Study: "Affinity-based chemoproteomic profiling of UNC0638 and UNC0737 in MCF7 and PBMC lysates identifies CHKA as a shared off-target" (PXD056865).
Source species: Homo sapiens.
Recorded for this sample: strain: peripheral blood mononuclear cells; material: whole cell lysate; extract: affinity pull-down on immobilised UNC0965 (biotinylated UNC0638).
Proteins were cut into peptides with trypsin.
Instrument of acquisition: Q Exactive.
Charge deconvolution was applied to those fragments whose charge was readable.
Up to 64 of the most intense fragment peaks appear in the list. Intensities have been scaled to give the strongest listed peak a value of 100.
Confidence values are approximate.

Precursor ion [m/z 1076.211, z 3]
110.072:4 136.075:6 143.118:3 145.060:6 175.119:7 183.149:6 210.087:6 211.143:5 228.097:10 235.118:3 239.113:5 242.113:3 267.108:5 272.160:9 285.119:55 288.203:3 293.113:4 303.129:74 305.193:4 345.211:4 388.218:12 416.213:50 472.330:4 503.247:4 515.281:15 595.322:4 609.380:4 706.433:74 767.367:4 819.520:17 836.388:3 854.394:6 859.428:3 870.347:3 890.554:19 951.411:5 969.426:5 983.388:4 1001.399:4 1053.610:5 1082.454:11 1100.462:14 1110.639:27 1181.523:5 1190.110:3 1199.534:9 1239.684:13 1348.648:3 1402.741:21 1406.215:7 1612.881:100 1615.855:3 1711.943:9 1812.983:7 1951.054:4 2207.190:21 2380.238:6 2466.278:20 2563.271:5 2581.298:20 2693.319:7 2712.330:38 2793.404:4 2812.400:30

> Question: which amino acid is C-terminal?
Arginine (R).

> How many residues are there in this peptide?
It has 30 residues.

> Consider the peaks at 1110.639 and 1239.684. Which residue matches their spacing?
The residue mass of glutamate (E) is 129.043, which matches the gap of 129.045.

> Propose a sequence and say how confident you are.
  (carb)-TTGIVMDSGDGVTHTVPIYEGYALPHAILR (90%)

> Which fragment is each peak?
110.072 [imm. H], 136.075 [imm. Y], 145.060 [b(1)], 175.119 [y(1)], 183.149 [internal-PI-CO], 211.143 [internal-PI], 228.097 [b(2)-H2O], 235.118 [internal-PH], 239.113 [internal-TH], 272.160 [internal-TGI], 285.119 [b(3)-H2O], 288.203 [y(2)], 293.113 [internal-YE], 303.129 [b(3)], 305.193 [y(5)²⁺], 345.211 [y(6)-NH3²⁺], 388.218 [a(4)], 416.213 [b(4)], 472.330 [y(4)], 503.247 [internal-PIYE], 515.281 [b(5)], 609.380 [y(5)], 706.433 [y(6)], 819.520 [y(7)], 890.554 [y(8)], 1053.610 [y(9)], 1110.639 [y(10)], 1190.110 [y(22)²⁺], 1239.684 [y(11)], 1402.741 [y(12)], 1406.215 [y(26)²⁺], 1612.881 [y(14)], 1711.943 [y(15)], 1812.983 [y(16)], 2207.190 [y(20)], 2466.278 [y(23)], 2563.271 [y(24)-H2O], 2581.298 [y(24)], 2712.330 [y(25)], 2793.404 [y(26)-H2O]

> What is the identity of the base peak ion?
The signal at m/z 1612.881 is annotated y(14): the last 14 residues (PIYEGYALPHAILR), charge 1+.

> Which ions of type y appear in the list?
y1, y2, y4, y5, y6, y7, y8, y9, y10, y11, y12, y14, y15, y16, y20, y22, y23, y24, y25 and y26.

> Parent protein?
Actin, cytoplasmic 2 (ACTG1, P63261), residues 148 to 177 (other genes whose proteins hold it: 1).